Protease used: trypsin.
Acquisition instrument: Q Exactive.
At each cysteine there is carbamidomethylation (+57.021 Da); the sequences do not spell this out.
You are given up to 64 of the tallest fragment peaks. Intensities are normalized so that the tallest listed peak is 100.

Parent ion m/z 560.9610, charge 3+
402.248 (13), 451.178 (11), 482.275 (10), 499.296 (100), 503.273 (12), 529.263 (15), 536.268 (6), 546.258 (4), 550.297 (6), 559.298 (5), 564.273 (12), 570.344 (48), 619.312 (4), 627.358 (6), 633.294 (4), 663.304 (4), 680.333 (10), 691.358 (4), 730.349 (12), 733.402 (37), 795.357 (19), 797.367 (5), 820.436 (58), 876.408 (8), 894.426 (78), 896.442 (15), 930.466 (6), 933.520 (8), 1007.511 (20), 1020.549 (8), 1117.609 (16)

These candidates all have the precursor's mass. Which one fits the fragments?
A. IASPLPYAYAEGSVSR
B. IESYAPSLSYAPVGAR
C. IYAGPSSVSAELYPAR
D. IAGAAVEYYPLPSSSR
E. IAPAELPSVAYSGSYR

Candidate B. Tally of matched b and y ions: 0 for A, 10 for B, 1 for C, 0 for D and 0 for E.

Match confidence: confident
Annotation:
| m/z | ion |
|---|---|
| 402.25 | y4 |
| 482.28 | y5-NH3 |
| 499.30 | y5 |
| 546.26 | b5-H2O |
| 550.30 | y11-H2O++ |
| 559.30 | y11++ |
| 564.27 | b5 |
| 570.34 | y6 |
| 619.31 | int. PSLSYA |
| 730.35 | b7-H2O |
| 733.40 | y7 |
| 820.44 | y8 |
| 930.47 | b9-H2O |
| 933.52 | y9 |
| 1020.55 | y10 |
| 1117.61 | y11 |